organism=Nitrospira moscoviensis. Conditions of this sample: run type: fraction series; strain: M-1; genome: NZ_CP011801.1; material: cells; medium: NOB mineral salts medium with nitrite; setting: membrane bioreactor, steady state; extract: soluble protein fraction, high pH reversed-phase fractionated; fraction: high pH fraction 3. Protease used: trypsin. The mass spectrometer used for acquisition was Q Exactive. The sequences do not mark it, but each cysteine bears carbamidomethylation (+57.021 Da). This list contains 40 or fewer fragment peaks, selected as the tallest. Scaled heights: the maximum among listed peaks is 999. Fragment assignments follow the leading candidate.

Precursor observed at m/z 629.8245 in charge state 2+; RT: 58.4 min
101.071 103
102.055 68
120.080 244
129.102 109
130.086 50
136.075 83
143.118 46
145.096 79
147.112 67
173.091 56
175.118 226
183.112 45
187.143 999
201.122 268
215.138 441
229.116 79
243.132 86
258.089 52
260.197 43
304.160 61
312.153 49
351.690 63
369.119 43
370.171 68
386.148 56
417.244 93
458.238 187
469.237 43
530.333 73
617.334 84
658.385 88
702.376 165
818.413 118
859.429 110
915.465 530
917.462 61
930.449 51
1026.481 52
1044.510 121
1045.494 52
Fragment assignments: y_1 (175.12) | y_2 (304.16) | y_3 (417.24) | y_5 (658.39) | y_6 (818.41) | y_7 (915.47) | y_7++ (458.24) | y_8 (1044.51) | b_2 (215.14) | a_2 (187.14) | LE internal (243.13) | PC internal (258.09) | PCQ internal (386.15) | Q immonium (101.07) | E immonium (102.06)
Candidate peptides:
  TLEPCQLLER (secure)
Modified residues: only the fixed ones; Monoisotopic mass: 1257.6387 Da; Share of listed intensity explained: 61%; Cleavages seen: 7 of 9; From protein: Putative Transposon Tn7 transposition protein TnsB (NITMOv2_0119, A0A0K2GJK8); Order not fixed by the main ion series: T1-L2, Q6-L7